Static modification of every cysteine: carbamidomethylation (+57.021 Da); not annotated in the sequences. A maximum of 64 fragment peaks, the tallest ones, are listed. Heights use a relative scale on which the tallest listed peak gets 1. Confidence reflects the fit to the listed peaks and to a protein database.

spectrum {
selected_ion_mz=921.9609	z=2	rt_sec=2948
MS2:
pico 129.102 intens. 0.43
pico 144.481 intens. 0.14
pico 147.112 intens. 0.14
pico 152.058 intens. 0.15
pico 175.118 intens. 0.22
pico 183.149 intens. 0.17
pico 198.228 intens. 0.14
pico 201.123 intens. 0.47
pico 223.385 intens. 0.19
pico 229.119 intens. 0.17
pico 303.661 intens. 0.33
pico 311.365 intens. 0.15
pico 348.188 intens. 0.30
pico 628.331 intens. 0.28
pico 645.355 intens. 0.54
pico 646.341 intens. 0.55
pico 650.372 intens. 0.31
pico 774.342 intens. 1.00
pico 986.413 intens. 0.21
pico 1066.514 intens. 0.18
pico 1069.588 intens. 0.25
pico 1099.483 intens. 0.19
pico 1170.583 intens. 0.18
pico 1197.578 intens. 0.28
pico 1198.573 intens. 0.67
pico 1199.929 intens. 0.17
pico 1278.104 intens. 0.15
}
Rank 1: GASGTREDPN[Deamidated]LVPSISNK
Estimated probability: 0.90
Modifications: deamidation on N10; Elemental formula: C76H127N23O30; Calculated mass: 1841.9119 Da; Mass error: -2.5 ppm; Bonds covered: 6 of 17; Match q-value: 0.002; Taxon: Homo sapiens; Precursor neutral mass: 1841.907 Da; Residues the ladder does not order: G1-D8, P9-N10, P13-I15, S16-N17
Annotated peaks: 129.102 y1-H2O; 147.112 y1; 201.123 internal-SI; 229.119 internal-N[Deamidated]L; 348.188 y3; 628.331 y6-NH3; 645.355 y6; 774.342 b8; 986.413 b10; 1069.588 y10; 1099.483 b11; 1198.573 b12

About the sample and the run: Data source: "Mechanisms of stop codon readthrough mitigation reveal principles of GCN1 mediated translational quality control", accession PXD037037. The study's record names Caenorhabditis elegans and Homo sapiens. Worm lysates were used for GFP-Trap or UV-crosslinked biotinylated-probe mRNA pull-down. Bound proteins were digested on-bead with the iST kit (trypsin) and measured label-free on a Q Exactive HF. The peptides result from digestion with trypsin. Fragment spectra were generated by HCD and measured on Q Exactive HF.